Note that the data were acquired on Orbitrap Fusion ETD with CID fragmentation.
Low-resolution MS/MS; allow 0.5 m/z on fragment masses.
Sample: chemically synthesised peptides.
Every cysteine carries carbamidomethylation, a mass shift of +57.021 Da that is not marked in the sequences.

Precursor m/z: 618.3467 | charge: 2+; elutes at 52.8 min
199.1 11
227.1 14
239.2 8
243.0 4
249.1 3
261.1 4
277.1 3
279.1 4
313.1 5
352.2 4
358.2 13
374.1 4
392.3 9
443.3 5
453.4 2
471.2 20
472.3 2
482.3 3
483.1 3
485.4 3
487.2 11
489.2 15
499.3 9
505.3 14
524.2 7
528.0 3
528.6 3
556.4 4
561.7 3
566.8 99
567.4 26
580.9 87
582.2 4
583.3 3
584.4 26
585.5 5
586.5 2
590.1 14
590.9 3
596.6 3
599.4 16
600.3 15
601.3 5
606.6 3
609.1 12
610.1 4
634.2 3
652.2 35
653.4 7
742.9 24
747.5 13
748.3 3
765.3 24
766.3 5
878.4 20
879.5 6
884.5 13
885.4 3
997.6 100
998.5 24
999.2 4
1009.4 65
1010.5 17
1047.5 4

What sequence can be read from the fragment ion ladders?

From precursor m/z 618.3467 and charge 2+, the neutral mass comes to 1234.679 Da.

y series from the C-terminal end, starting value H2O + H+ (19.018):
y2 239.2: +220.2 = perhaps G + Y (order unknown)
y3 352.2: +113.0 = L/I
y4 489.2: +137.0 = H
y5 652.2: +163.0 = Y
y6 765.3: +113.1 = L/I
y7 878.4: +113.1 = L/I
y8 1009.4: +131.0 = M
From the end of the y ladder to the whole peptide (MH+): 226.3 = perhaps E + P, or L/I + L/I (order unknown)

b series | from N-terminus | start H+ (1.007):
b2 227.1: +226.1 = perhaps E + P, or L/I + L/I (order unknown)
b3 358.2: +131.1 = M
b4 471.2: +113.0 = L/I
b5 584.4: +113.2 = L/I
b6 747.5: +163.1 = Y
b7 884.5: +137.0 = H
b8 997.6: +113.1 = L/I
From the last b ion to the whole peptide (MH+, less water): 220.1 = perhaps G + Y (order unknown)

The steps fix <226.1>MLLYHL<220.2>, where a mass stands for residues that they leave open. Any L could be I.

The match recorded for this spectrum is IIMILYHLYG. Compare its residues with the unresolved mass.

226.1 = II (calculated 226.168)
220.2 = YG (calculated 220.085)
Peptide mass: 1234.678 Da (calculated).

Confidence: 0.99
Fragment ions:
m/z 199.1: a2
m/z 227.1: b2
m/z 239.2: y2
m/z 352.2: y3
m/z 358.2: b3
m/z 443.3: a4
m/z 471.2: b4
m/z 472.3: b4+i
m/z 489.2: y4
m/z 499.3: b8(2+)
m/z 505.3: y8(2+)
m/z 561.7: y9(2+)
m/z 580.9: b9(2+)
m/z 584.4: b5
m/z 585.5: b5+i
m/z 609.1: p-H2O(2+)
m/z 634.2: y5-H2O
m/z 652.2: y5
m/z 653.4: y5+i
m/z 747.5: b6
m/z 748.3: b6+i
m/z 765.3: y6
m/z 766.3: y6+i
m/z 878.4: y7
m/z 879.5: y7+i
m/z 884.5: b7
m/z 885.4: b7+i
m/z 997.6: b8
m/z 998.5: b8+i
m/z 1009.4: y8
m/z 1010.5: y8+i